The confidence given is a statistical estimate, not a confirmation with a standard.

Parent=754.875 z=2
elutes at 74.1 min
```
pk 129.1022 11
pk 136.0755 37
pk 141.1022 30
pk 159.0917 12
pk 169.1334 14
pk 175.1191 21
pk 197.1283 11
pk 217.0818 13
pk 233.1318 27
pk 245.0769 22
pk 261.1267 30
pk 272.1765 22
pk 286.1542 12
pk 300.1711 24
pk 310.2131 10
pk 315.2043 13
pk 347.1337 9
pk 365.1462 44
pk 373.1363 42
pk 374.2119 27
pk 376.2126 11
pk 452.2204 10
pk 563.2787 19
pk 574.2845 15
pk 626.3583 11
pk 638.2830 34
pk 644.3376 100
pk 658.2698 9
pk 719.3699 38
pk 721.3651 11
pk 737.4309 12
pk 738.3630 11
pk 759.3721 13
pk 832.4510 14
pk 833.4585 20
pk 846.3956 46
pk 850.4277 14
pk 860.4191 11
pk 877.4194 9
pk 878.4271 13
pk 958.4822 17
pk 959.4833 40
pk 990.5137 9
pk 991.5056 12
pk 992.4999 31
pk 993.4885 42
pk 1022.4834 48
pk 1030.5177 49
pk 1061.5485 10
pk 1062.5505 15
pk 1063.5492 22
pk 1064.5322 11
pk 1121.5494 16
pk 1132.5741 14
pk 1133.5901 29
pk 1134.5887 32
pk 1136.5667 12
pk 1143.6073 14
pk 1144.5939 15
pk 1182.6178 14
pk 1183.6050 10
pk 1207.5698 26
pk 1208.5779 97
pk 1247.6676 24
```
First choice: SYDVM(+15.99)SAIGPSPLR [tentative, 60%] or something else [tentative, 40%]
Fragment ions:
- y1, 175.12
- y6, 626.36
- y11, 1143.61
- imm Y, 136.08
Further peaks fit a co-eluting peptide: IWSQC(+57.02)LGVSSVDR [z=2] - b2 300.17, y5 563.28, y7 719.37, y8 832.45, y11 1207.57

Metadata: Organism: Mycobacterium tuberculosis H37Rv. Digestion: trypsin. Spectra from Orbitrap Eclipse.